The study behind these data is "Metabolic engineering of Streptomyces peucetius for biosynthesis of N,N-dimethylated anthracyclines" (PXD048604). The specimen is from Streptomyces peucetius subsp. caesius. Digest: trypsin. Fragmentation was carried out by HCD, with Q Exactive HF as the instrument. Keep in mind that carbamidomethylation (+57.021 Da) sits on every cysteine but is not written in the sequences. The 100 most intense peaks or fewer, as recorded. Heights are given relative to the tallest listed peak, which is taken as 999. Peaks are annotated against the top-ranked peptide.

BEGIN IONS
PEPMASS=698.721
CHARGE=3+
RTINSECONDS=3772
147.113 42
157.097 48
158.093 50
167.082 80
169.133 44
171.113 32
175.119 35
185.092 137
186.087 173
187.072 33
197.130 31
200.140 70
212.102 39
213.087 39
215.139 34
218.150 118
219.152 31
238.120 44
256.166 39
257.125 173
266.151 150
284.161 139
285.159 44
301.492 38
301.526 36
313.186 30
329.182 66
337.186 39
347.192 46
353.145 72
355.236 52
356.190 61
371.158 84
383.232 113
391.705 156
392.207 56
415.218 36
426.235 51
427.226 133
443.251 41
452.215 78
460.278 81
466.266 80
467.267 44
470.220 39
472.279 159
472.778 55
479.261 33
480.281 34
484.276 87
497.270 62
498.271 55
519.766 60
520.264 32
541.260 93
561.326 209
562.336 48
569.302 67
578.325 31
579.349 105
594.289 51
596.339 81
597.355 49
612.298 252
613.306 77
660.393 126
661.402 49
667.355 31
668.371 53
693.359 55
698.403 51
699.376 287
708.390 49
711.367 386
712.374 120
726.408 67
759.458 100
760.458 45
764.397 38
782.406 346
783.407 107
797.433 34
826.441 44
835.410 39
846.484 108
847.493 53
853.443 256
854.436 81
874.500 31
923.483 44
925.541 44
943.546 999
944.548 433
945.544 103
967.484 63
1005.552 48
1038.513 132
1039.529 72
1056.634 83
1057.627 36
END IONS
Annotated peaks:
m/z 147.113: y1 +K
m/z 218.150: y2 +A
m/z 347.192: y3 +E
m/z 460.278: y4 +I
m/z 561.326: y5 +T
m/z 660.393: y6 +V
m/z 759.458: y7 +V
m/z 846.484: y8 +S
m/z 943.546: y9 +P
m/z 472.279: y9(2+)
m/z 1056.634: y10 +L
m/z 213.087: b2 +DP
m/z 371.158: b4 +GT
m/z 470.220: b5 +V
m/z 541.260: b6 +A
m/z 612.298: b7 +A
m/z 711.367: b8 +V
m/z 782.406: b9 +A
m/z 853.443: b10 +A
m/z 967.484: b11 +N
m/z 1038.513: b12 +A
m/z 200.140: y2-18
m/z 329.182: y3-18
m/z 443.251: y4-17
m/z 925.541: y9-18
m/z 353.145: b4-18
m/z 452.215: b5-18
m/z 594.289: b7-18
m/z 693.359: b8-18
m/z 764.397: b9-18
m/z 185.092: a2
m/z 158.093: int(AN-28)
m/z 171.113: int(VA)
m/z 186.087: int(AN)
m/z 197.130: int(TI-18)
m/z 215.139: int(TI)
m/z 257.125: int(AAN)
m/z 266.151: int(PSV-18)
m/z 284.161: int(PSV)
m/z 313.186: int(AAVA)
m/z 356.190: int(VAAN)
m/z 383.232: int(PSVV)
m/z 415.218: int(TIEA)
m/z 426.235: int(PGTVA)
m/z 484.276: int(PSVVT)
m/z 497.270: int(PGTVAA)
m/z 219.152: y2 iso1
m/z 472.778: y9(2+) iso1
m/z 613.306: b7 iso1
m/z 661.402: y6 iso1
m/z 712.374: b8 iso1
m/z 760.458: y7 iso1
m/z 783.407: b9 iso1
m/z 847.493: y8 iso1
m/z 944.548: y9 iso1
m/z 945.544: y9 iso2
Matches:
#1 DPGTVAAVAANALPSVVTIEAK (prob. 98%)
Modified residues: none
Molecular formula: C92H156N24O31
Calculated monoisotopic mass: 2093.1368 Da
From protein: Trypsin-like peptidase domain-containing protein (OGH68_18200, A0ABY6IAI2)
Protein's organism: Streptomyces peucetius
Measured neutral mass: 2093.141 Da
Order not fixed by the main ion series: D1-P2, G3-T4